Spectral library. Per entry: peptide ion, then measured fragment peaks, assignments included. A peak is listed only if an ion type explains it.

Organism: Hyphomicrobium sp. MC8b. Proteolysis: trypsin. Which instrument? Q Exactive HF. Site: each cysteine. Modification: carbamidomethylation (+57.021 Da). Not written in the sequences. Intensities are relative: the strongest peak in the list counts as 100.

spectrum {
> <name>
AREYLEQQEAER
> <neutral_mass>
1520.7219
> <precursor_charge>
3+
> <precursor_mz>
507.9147
# m/z | intensità | assegnazione
112.087 | 7 | imm. R-NH3
136.076 | 28 | imm. Y
158.092 | 17 | y(1)-NH3
175.119 | 100 | y(1)
201.087 | 11 | int EA
211.119 | 28 | b(2)-NH3
228.146 | 16 | b(2)
240.098 | 42 | int EQ-H2O
258.108 | 12 | int EQ
304.161 | 23 | y(2)
307.647 | 12 | y(5)-H2O(2+)
329.193 | 14 | a(3)
340.161 | 21 | b(3)-NH3
357.187 | 39 | b(3)
358.172 | 7 | y(3)-NH3
371.677 | 7 | y(6)-H2O(2+)
375.198 | 71 | y(3)
486.230 | 12 | y(4)-H2O
492.254 | 44 | a(4)
504.240 | 53 | y(4)
520.250 | 79 | b(4)
605.341 | 67 | a(5)
614.282 | 6 | y(5)-H2O
615.276 | 31 | y(5)-NH3
632.298 | 38 | y(5)
633.334 | 74 | b(5)
734.383 | 35 | a(6)
743.334 | 20 | y(6)-NH3
760.350 | 14 | y(6)
762.376 | 47 | b(6)
890.427 | 17 | b(7)
}
Conf.: secure, 99%